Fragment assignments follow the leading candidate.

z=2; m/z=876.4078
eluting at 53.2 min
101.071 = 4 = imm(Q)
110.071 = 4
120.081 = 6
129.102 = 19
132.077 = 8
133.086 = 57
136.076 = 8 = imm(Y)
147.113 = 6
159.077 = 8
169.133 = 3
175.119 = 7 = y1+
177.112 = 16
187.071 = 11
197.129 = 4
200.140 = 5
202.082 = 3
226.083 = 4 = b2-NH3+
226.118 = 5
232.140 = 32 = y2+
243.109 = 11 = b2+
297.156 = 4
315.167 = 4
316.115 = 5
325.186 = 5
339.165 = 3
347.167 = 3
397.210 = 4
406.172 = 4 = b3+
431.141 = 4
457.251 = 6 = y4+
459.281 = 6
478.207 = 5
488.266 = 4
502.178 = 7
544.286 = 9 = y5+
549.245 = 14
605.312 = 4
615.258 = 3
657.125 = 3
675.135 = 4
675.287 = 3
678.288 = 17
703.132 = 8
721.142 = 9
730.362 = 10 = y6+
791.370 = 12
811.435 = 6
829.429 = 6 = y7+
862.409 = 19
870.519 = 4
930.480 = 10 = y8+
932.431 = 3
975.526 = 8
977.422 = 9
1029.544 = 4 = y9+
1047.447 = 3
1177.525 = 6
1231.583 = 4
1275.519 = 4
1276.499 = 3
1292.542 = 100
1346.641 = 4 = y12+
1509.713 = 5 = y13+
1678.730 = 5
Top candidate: NQYDSDVTVWSPQGR
Assignment confidence: 0.90
Modified residues: none
Molecular formula: C75H110N22O27
Theoretical neutral mass: 1750.7911 Da
Bond coverage: 10 of 14
Neutral mass: 1750.801 Da

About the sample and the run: The origin of the sample is Drosophila melanogaster. Protease for the digest: trypsin. Instrument: Q Exactive; fragmentation: HCD.